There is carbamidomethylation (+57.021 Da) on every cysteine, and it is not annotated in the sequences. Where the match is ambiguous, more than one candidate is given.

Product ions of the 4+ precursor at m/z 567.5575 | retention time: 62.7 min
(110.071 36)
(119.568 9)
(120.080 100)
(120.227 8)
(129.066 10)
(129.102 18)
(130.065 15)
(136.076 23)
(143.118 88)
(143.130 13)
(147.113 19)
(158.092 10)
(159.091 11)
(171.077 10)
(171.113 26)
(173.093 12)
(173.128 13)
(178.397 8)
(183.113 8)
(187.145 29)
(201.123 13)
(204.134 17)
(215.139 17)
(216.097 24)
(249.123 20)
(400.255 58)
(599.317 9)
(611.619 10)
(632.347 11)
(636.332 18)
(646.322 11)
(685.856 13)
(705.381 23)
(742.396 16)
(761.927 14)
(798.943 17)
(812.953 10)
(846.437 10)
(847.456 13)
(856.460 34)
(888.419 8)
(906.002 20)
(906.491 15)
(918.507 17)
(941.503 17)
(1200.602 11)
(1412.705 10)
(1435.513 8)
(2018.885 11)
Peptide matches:
* AVNTAVDLIVAHFGTSRDPGVK | 99%
PTMs: none; Monoisotopic mass: 2266.2070 Da; Precursor mass error: -2.7 ppm; Backbone bonds with an ion: 11 of 21; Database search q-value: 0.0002; From protein: AP-4 complex accessory subunit RUSC2 (Rusc2, Q80U22); Species: Mus musculus; Measured neutral mass: 2266.201 Da; Residues the ladder does not order: A1-V2, N3-T4, H12-D18, P19-V21
Marked peaks:
(110.071 36) = immonium H
(119.568 9) = ?
(120.080 100) = immonium F
(120.227 8) = ?
(129.066 10) = ?
(129.102 18) = y(1)-H2O
(130.065 15) = ?
(136.076 23) = ?
(143.118 88) = a(2)
(143.130 13) = ?
(147.113 19) = y(1)
(158.092 10) = ?
(159.091 11) = ?
(171.077 10) = ?
(171.113 26) = b(2)
(173.093 12) = TA internal
(173.128 13) = ?
(178.397 8) = ?
(183.113 8) = ?
(187.145 29) = ?
(201.123 13) = ?
(204.134 17) = ?
(215.139 17) = ?
(216.097 24) = NT internal
(249.123 20) = ?
(400.255 58) = y(4)
(599.317 9) = ?
(611.619 10) = ?
(632.347 11) = ?
(636.332 18) = y(12)²⁺
(646.322 11) = ?
(685.856 13) = y(13)²⁺
(705.381 23) = ?
(742.396 16) = y(14)²⁺
(761.927 14) = ?
(798.943 17) = y(15)²⁺
(812.953 10) = ?
(846.437 10) = ?
(847.456 13) = y(16)-H2O²⁺
(856.460 34) = y(16)²⁺
(888.419 8) = ?
(906.002 20) = y(17)²⁺
(906.491 15) = ?
(918.507 17) = ?
(941.503 17) = y(18)²⁺
(1200.602 11) = y(11)
(1412.705 10) = ?
(1435.513 8) = ?
(2018.885 11) = ?

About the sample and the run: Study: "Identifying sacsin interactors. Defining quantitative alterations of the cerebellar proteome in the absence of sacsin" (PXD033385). Organisms in this study: Homo sapiens and Mus musculus. Sample conditions: strain: C57BL/6; material: cerebellum; genotype: Sacs knockout; extract: whole tissue lysate (8 M urea); method: Orbitrap Exploris 480. The digestion used trypsin. Fragmentation type: HCD.